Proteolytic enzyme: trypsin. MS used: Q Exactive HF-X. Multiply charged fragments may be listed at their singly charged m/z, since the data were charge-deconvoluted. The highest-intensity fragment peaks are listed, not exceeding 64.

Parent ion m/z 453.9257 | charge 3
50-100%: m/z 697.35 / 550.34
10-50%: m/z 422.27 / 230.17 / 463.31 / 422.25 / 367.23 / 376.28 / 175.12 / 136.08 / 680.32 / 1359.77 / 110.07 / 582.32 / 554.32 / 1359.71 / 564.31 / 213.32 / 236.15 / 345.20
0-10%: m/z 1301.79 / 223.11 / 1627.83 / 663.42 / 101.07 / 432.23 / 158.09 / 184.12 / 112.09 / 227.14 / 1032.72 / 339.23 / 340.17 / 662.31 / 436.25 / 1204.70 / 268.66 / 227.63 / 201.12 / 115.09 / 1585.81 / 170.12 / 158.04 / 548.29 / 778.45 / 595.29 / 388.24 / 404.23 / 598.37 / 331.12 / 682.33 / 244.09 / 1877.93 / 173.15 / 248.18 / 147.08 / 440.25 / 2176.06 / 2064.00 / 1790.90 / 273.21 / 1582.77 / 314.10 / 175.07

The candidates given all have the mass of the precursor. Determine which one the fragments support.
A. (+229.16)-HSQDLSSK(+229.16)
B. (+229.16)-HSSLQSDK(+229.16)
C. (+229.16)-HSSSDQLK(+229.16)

A fits best.

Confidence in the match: near certain, 99%
Peak annotations: 101.07: imm Q; 110.07: imm H; 147.08: SS-CO internal; 175.07: SS internal; 184.12: b1^2; 201.12: LS internal; 227.63: b2^2; 230.17: intact tag; 244.09: QD internal; 331.12: SQD internal; 339.23: a1; 340.17: b4-H2O^2; 367.23: b1; 376.28: y1; 436.25: b2-H2O; 463.31: y2; 550.34: y3; 554.32: a3; 564.31: b3-H2O; 582.32: b3; 663.42: y4; 680.32: b4-NH3; 697.35: b4; 778.45: y5; 1359.77: precursor